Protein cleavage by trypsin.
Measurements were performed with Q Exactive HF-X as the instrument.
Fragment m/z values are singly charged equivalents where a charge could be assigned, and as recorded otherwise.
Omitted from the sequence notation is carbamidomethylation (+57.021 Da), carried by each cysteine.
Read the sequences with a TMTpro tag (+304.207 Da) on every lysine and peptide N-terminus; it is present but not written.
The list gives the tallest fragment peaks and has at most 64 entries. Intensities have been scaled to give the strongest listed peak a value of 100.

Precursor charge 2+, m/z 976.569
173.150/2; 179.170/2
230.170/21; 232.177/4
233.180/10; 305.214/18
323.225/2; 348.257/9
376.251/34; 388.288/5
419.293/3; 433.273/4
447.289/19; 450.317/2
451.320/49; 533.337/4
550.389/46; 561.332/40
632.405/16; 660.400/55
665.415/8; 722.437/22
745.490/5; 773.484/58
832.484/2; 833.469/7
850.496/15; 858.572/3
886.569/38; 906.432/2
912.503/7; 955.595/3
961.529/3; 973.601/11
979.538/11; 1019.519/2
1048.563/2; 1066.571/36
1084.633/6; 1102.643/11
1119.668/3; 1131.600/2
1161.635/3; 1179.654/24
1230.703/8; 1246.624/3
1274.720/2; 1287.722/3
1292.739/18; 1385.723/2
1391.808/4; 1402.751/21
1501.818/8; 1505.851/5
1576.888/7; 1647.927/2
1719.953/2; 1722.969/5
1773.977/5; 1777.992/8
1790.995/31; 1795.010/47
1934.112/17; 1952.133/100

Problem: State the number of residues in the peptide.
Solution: It has 13 residues.

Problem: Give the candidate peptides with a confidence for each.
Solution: {"AANVLLSEQGDVK": "very strong"}

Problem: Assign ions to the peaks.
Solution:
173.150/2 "none"; 179.170/2 "none"
230.170/21 "none"; 232.177/4 "none"
233.180/10 "none"; 305.214/18 "tag ion"
323.225/2 "none"; 348.257/9 "a1+"
376.251/34 "b1+"; 388.288/5 "none"
419.293/3 "a2+"; 433.273/4 "none"
447.289/19 "b2+"; 450.317/2 "none"
451.320/49 "y1+"; 533.337/4 "a3+"
550.389/46 "y2+"; 561.332/40 "b3+"
632.405/16 "a4+"; 660.400/55 "b4+"
665.415/8 "y3+"; 722.437/22 "y4+"
745.490/5 "a5+"; 773.484/58 "b5+"
832.484/2 "y5-H2O+"; 833.469/7 "y5-NH3+"
850.496/15 "y5+"; 858.572/3 "a6+"
886.569/38 "b6+"; 906.432/2 "none"
912.503/7 "none"; 955.595/3 "b7-H2O+"
961.529/3 "y6-H2O+"; 973.601/11 "b7+"
979.538/11 "y6+"; 1019.519/2 "none"
1048.563/2 "y7-H2O+"; 1066.571/36 "y7+"
1084.633/6 "b8-H2O+"; 1102.643/11 "b8+"
1119.668/3 "none"; 1131.600/2 "none"
1161.635/3 "y8-H2O+"; 1179.654/24 "y8+"
1230.703/8 "b9+"; 1246.624/3 "none"
1274.720/2 "y9-H2O+"; 1287.722/3 "b10+"
1292.739/18 "y9+"; 1385.723/2 "b11-NH3+"
1391.808/4 "y10+"; 1402.751/21 "b11+"
1501.818/8 "b12+"; 1505.851/5 "y11+"
1576.888/7 "y12+"; 1647.927/2 "none"
1719.953/2 "none"; 1722.969/5 "none"
1773.977/5 "none"; 1777.992/8 "none"
1790.995/31 "none"; 1795.010/47 "none"
1934.112/17 "none"; 1952.133/100 "prec+"

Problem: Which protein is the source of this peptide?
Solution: non-specific serine/threonine protein kinase (STK25, A0A9F5IHK4), residues 143 to 155; the same sequence is also encoded elsewhere (other genes: 1).

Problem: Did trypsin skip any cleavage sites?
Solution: Missed cleavages: none.